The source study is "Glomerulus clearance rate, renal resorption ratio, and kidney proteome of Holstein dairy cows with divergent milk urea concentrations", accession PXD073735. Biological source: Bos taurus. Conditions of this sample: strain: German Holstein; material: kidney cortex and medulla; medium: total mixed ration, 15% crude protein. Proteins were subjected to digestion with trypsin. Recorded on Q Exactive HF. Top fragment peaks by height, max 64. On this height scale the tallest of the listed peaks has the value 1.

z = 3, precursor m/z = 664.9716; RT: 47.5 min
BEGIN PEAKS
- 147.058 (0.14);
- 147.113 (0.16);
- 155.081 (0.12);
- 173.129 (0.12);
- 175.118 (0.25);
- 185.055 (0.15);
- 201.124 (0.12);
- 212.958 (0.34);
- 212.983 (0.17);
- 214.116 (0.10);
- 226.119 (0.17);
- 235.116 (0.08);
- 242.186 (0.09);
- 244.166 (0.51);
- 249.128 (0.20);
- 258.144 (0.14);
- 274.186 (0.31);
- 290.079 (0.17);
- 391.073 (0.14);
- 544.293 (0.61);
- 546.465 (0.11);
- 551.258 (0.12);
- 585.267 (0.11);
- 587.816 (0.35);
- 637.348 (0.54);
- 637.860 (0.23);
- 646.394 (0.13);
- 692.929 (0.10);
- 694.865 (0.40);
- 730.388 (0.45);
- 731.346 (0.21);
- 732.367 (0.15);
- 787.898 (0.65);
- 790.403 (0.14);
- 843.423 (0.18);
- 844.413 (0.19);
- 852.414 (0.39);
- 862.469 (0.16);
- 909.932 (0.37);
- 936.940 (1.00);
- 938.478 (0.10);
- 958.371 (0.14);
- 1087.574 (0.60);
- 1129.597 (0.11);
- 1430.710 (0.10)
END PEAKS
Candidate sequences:
- C[+71.0371]DEDADVGRPQVFSEVR, probability 99%
Precursor mass error: -3.9 ppm
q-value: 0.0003
Residues whose order the peaks leave open: G8-E15
Peak labels:
- a1, 147.058
- y1, 175.118
- y2, 274.186
- b2, 290.079
- y10(2+), 587.816
- y11(2+), 637.348
- y12(2+), 694.865
- y13(2+), 730.388
- y14(2+), 787.898
- y15(2+), 852.414
- y16(2+), 909.932